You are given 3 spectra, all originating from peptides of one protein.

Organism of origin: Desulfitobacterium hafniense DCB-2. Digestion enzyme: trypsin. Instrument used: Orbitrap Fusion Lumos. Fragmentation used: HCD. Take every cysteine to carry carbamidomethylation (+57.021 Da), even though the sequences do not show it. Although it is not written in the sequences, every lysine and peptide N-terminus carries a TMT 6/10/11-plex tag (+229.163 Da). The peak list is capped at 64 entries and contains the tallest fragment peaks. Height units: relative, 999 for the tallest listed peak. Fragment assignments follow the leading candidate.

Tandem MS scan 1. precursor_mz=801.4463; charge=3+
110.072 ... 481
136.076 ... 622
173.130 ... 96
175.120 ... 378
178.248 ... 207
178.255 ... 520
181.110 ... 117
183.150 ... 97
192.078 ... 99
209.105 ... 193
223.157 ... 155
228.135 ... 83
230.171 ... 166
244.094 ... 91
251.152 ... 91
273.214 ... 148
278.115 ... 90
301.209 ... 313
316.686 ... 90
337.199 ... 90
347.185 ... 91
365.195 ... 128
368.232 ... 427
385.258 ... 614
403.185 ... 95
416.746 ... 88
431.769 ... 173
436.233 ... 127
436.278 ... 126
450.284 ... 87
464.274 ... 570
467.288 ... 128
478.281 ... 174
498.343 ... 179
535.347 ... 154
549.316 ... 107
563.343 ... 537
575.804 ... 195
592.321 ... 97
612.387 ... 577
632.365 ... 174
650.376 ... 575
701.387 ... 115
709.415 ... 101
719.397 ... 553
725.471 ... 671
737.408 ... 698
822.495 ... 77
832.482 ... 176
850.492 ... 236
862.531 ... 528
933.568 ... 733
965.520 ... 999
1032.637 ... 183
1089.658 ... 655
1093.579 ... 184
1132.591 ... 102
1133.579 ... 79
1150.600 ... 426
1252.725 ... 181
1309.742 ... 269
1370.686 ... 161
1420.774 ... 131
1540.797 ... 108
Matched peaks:
175.12 y1 +R
385.26 y3 +PL
498.34 y4 +I
612.39 y5 +N
725.47 y6 +I
862.53 y7 +H
431.77 y7^2+
933.57 y8 +A
467.29 y8^2+
1032.64 y9 +V
1089.66 y10 +G
1252.73 y11 +Y
1309.74 y12 +G
301.21 b1 +A
464.27 b2 +Y
563.34 b3 +V
650.38 b4 +S
737.41 b5 +S
850.49 b6 +L
965.52 b7 +D
1093.58 b8 +Q
1150.60 b9 +G
1370.69 b11 +YG
1540.80 b13 +VA
368.23 y3-NH3
1420.77 y13-NH3
632.37 b4-H2O
832.48 b6-H2O
1132.59 b9-H2O
1133.58 b9-NH3
273.21 a1
436.28 a2
535.35 a3
709.42 a5
822.50 a6
181.11 int(AH-CO)
209.11 int(AH)
223.16 int(HI-CO)
228.14 int(IN)
244.09 int(DQ)
251.15 int(HI)
278.12 int(GYG)
365.20 int(HIN)
403.19 int(SSLD)
436.23 int(AHIN)
478.28 int(HINI)
110.07 imm(H)
136.08 imm(Y)
230.17 whole tag
Interpretation: AYVSSLDQGYGVAHINIPLR
Conf.: confident, 99%

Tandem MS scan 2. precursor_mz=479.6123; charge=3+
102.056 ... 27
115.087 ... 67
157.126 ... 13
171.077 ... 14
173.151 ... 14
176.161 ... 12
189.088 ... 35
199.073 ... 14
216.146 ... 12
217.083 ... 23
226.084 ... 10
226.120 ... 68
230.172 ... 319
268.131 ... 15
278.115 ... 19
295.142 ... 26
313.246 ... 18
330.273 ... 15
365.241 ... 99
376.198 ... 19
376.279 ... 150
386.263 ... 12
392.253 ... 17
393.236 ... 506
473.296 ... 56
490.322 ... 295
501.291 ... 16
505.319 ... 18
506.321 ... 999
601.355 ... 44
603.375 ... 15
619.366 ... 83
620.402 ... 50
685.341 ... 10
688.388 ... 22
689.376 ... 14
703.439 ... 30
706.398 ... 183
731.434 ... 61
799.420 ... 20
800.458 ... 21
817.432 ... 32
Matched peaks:
376.28 y1 +K
490.32 y2 +N
619.37 y3 +E
706.40 y4 +S
393.24 b1 +Y
506.32 b2 +L
603.38 b3 +P
731.43 b4 +Q
473.30 y2-NH3
601.36 y3-H2O
688.39 y4-H2O
689.38 y4-NH3
817.43 y5-NH3
800.46 b5-H2O
365.24 a1
703.44 a4
189.09 int(SE-CO)
199.07 int(SE-H2O)
217.08 int(SE)
226.12 int(PQ)
102.06 imm(E)
230.17 whole tag
Interpretation: YLPQSENK
Conf.: confident, 99%

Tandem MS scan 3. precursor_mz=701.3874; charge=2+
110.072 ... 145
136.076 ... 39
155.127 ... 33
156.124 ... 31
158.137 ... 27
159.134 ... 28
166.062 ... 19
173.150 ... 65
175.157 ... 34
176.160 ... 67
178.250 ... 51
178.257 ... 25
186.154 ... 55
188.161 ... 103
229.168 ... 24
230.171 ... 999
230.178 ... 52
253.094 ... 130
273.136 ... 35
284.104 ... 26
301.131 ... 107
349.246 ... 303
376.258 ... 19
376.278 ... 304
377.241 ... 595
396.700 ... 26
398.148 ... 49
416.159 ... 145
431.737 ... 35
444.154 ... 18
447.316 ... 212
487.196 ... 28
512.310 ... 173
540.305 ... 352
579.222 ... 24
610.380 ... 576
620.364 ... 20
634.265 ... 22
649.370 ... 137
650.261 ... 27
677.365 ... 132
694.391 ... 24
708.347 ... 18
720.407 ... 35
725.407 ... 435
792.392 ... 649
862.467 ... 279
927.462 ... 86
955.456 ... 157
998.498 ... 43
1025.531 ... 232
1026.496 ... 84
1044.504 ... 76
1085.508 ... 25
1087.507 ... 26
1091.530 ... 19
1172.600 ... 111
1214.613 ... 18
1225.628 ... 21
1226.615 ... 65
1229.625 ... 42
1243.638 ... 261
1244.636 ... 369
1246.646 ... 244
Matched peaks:
376.28 y1 +K
447.32 y2 +A
610.38 y3 +Y
725.41 y4 +D
862.47 y5 +H
431.74 y5^2+
1025.53 y6 +Y
377.24 b1 +F
540.31 b2 +Y
677.37 b3 +H
792.39 b4 +D
396.70 b4^2+
955.46 b5 +Y
1026.50 b6 +A
349.25 a1
512.31 a2
649.37 a3
927.46 a5
998.50 a6
253.09 int(HD)
273.14 int(YH-CO)
301.13 int(YH)
416.16 int(YHD)
487.20 int(HDYA)
579.22 int(YHDY)
110.07 imm(H)
136.08 imm(Y)
230.17 whole tag
Interpretation: FYHDYAK
Conf.: confident, 99%

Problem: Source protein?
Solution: 2-succinyl-5-enolpyruvyl-6-hydroxy-3-cyclohexene-1-carboxylate synthase (menD, B8FTY8).

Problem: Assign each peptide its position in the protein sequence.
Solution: FYHDYAK (118-124), AYVSSLDQGYGVAHINIPLR (149-168), YLPQSENK (473-480).

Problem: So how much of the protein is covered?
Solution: 35 of 550 amino acid residues (6%).